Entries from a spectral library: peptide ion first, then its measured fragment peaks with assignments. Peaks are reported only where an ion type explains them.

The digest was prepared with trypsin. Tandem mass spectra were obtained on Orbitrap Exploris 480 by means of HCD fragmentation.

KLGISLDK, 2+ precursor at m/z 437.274
101.107/0.07 (a1)
129.102/1.00 (y1-18)
130.086/0.12 (y1-17)
147.113/0.23 (y1)
242.186/0.05 (b2)
262.140/0.10 (y2)
375.226/0.05 (y3)
428.760/0.21 (precursor-17^2)
462.255/0.09 (y4)
632.363/0.48 (y6)
727.438/0.12 (b7)
745.445/0.43 (y7)
Match confidence: high

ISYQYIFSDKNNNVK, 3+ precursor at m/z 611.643
101.071/0.34 (imm(Q))
120.081/0.11 (imm(F))
129.102/0.21 (y1-18)
130.086/0.09 (y1-17)
136.076/1.00 (imm(Y))
147.113/0.24 (y1)
173.128/0.66 (a2)
201.123/0.45 (b2)
223.107/0.46 (internal-SY-28)
246.179/0.07 (y2)
249.160/0.16 (internal-YI-28)
251.102/0.16 (internal-SY)
264.134/0.11 (internal-YQ-28)
277.154/0.09 (internal-YI)
292.129/0.54 (internal-YQ)
346.175/0.05 (b3-18)
379.160/0.30 (internal-SYQ)
455.191/0.20 (internal-YQY)
533.270/0.16 (y9^2)
542.223/0.21 (internal-SYQY)
588.309/0.12 (y5)
589.812/0.15 (y10^2)
637.296/0.05 (b5-18)
655.305/0.09 (b5)
671.342/0.48 (y11^2)
716.405/0.14 (y6)
726.368/0.17 (y12-18^2)
726.861/0.37 (y12-17^2)
735.372/0.24 (y12^2)
816.904/0.39 (y13^2)
831.430/0.12 (y7)
851.418/0.07 (y14-18^2)
851.912/0.13 (y14-17^2)
860.421/0.70 (y14^2)
918.463/0.38 (y8)
1048.508/0.10 (y9-17)
1065.532/0.76 (y9)
1178.615/0.34 (y10)
1341.683/0.26 (y11)
Match confidence: high